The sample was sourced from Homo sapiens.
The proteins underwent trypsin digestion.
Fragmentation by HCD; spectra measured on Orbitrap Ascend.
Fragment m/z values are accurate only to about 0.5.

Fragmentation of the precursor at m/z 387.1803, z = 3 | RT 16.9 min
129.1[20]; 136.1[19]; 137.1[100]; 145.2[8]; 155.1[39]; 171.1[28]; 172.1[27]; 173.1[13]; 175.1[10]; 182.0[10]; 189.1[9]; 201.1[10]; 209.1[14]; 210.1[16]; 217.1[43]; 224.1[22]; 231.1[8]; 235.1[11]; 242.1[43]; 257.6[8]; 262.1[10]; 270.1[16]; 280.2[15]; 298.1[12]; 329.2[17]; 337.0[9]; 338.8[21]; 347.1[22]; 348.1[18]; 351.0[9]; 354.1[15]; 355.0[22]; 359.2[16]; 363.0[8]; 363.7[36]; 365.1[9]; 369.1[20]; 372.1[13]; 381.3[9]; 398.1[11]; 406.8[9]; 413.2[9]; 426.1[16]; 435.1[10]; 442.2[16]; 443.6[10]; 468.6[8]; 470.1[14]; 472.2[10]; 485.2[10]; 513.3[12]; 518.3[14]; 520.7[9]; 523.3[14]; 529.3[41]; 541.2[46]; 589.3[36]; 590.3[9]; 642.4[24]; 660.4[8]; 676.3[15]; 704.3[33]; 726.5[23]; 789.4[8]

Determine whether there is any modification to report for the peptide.
Yes, as follows: carbamidomethylation on C4 and a heavy SILAC label on K10.

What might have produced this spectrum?
  TDGC(+57.02)HAYLSK(+8.01): 99%

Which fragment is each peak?
155.1 → y1
242.1 → y2
518.3 → y4
589.3 → y5
726.5 → y6
363.7 → y6^2
472.2 → y8^2
217.1 → b2
137.1 → y1-18
224.1 → y2-18
189.1 → a2
136.1 → immonium Y
590.3 → y5+i

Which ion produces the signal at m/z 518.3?
m/z: 518.3 | Ion: y4 | Description: the last 4 residues (YLSK), charge 1+